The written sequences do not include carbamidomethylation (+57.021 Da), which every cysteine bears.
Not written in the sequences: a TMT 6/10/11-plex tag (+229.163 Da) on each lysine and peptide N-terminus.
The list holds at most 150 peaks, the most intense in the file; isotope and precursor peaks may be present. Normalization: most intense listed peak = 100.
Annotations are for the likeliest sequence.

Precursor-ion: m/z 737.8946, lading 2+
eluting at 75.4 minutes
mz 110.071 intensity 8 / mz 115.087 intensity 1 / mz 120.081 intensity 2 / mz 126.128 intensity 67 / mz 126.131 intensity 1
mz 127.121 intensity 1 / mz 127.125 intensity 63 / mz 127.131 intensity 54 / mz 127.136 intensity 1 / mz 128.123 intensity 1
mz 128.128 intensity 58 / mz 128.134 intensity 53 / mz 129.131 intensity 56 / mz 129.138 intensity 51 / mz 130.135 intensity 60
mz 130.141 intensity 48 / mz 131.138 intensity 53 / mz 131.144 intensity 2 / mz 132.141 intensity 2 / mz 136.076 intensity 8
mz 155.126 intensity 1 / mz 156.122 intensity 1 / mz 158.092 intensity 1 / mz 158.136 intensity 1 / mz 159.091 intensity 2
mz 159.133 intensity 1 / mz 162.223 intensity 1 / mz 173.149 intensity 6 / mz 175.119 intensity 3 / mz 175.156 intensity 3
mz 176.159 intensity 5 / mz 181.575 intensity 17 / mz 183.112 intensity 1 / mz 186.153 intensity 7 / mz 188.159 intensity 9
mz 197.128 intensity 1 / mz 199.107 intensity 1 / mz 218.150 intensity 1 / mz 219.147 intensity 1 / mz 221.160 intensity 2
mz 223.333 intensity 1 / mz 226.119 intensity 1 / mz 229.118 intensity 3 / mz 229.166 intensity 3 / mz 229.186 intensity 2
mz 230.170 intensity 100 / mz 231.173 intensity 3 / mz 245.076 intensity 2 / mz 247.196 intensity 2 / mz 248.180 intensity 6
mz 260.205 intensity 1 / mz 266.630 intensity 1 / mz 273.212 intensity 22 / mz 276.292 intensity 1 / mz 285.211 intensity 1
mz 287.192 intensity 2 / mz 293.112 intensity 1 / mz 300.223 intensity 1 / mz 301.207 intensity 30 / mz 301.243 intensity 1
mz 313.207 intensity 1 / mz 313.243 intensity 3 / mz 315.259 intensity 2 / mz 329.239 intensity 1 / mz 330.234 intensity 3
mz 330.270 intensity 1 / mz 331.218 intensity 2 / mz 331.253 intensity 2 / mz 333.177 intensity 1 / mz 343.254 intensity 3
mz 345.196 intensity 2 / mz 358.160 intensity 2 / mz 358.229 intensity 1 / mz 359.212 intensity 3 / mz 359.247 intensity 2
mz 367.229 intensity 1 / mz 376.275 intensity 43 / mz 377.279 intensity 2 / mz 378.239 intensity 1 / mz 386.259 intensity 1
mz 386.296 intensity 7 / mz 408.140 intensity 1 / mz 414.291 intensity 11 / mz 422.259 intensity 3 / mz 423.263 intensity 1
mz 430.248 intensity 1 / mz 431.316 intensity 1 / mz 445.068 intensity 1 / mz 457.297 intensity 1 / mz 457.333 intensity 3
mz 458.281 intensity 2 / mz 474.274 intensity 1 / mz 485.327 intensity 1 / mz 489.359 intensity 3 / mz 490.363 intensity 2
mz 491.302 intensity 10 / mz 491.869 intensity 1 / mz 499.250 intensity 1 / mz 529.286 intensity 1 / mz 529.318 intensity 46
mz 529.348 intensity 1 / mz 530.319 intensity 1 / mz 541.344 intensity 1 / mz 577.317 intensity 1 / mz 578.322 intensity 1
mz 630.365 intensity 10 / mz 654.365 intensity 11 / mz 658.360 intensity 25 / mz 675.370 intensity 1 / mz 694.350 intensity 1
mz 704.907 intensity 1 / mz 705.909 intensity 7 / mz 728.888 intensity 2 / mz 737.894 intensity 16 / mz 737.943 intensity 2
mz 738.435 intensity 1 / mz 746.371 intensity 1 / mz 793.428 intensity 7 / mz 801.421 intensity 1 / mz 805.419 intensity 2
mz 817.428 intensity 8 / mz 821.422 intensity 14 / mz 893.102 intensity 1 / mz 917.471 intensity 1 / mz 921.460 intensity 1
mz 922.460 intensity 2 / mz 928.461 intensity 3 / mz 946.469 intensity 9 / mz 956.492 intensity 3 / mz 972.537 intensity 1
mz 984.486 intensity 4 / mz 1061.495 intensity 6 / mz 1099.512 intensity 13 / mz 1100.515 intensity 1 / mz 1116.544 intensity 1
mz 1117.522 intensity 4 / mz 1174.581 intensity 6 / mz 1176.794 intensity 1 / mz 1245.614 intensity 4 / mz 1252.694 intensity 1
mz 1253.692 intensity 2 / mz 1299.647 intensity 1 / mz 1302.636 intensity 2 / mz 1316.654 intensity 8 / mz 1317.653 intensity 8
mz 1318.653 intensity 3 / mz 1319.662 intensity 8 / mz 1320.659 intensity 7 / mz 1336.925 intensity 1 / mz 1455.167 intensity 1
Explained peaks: 376.275 is y1 +K, 491.302 is y2 +D, 654.365 is y3 +Y, 817.428 is y4 +Y, 946.469 is y5 +E, 1061.495 is y6 +D, 1174.581 is y7 +L, 301.207 is b1 +A, 414.291 is b2 +L, 529.318 is b3 +D, 658.360 is b4 +E, 821.422 is b5 +Y, 984.486 is b6 +Y, 1099.512 is b7 +D, 359.247 is y1-NH3, 474.274 is y2-NH3, 928.461 is y5-H2O, 273.212 is a1, 386.296 is a2, 630.365 is a4, 793.428 is a5, 956.492 is a6, 728.888 is p-H2O^2, 737.894 is p^2, 229.118 is internal LD, 245.076 is internal DE, 293.112 is internal EY, 358.160 is internal LDE, 408.140 is internal DEY, 136.076 is Imm-Y, 230.170 is cleaved tag, 126.128 is reporter, 126.131 is reporter, 127.121 is reporter, 127.125 is reporter, 127.131 is reporter, 127.136 is reporter, 128.123 is reporter, 128.128 is reporter, 128.134 is reporter, 129.131 is reporter, 129.138 is reporter, 130.135 is reporter, 130.141 is reporter, 131.138 is reporter, 131.144 is reporter, 132.141 is reporter+i, 231.173 is cleaved tag+i, 377.279 is y1+i, 530.319 is b3+i, 1100.515 is b7+i
Leading candidate: ALDEYYDK
How sure: 0.99
Next best: none
PTMs: only the fixed ones; Formula: C62[13C]8H105N11[15N]2O21; Calculated mass: 1473.7757 Da; Mass error: -0.7 ppm; Matched intensity: 81%; Source protein: V-type proton ATPase catalytic subunit A (Atp6v1a, P50516); Protein positions: 460-467; Species: Mus musculus; Precursor neutral mass: 1473.775 Da; Order taken from the database: none

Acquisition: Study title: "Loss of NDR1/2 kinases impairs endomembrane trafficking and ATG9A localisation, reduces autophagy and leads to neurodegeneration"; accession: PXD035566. Sample: Mus musculus. The study asks how loss of the kinases NDR1 and NDR2 in neurons affects brain proteostasis, endocytosis and autophagy. Hippocampi from five neuron-specific Ndr1/2 double knockout mice and five control littermates at postnatal day 20 were TMT 10-plex labelled and analysed for total proteome and phosphoproteome. Only two runs are deposited: one high-pH fraction of the total proteome acquired with two fragmentation methods. Sample conditions: strain: C57BL/6J background; material: hippocampus; time: postnatal day 20; extract: total proteome (phospho-enrichment flow-through), high-pH reversed-phase fraction; tmt mix: 5 control and 5 Ndr1/2 double knockout hippocampi; fraction: high-pH fraction 4. Proteolysis: trypsin. Fragmentation by HCD; spectra measured on Orbitrap Eclipse.